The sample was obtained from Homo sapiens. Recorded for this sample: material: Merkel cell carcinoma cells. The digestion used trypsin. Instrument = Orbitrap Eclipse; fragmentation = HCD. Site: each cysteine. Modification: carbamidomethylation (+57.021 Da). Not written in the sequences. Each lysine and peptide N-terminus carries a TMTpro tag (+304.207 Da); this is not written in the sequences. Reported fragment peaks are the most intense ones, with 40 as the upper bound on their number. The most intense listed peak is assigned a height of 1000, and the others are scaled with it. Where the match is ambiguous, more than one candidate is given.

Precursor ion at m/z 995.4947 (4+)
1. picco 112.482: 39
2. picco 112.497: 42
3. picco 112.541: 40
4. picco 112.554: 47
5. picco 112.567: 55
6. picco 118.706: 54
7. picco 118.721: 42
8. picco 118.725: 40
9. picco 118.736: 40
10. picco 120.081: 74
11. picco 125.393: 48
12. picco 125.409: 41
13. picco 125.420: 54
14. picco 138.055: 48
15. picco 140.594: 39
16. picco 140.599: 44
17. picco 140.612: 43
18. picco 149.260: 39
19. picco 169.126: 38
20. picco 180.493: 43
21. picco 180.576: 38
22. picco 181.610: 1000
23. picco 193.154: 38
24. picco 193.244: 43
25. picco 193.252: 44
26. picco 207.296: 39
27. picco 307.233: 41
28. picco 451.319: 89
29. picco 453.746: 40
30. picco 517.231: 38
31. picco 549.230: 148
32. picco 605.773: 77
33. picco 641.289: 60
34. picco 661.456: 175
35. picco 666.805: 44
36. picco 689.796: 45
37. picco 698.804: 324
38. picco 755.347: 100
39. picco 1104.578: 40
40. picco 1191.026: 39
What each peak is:
y1: 451.319
y3: 661.456
b6(2+): 549.230
b7(2+): 605.773
b8(2+): 641.289
b9(2+): 698.804
b10(2+): 755.347
b9-H2O(2+): 689.796
F immonium: 120.081
Peptide candidates: {"M(ox)YHDDDLADLVFPSSATADTSIFAGQNDPLK": "low"}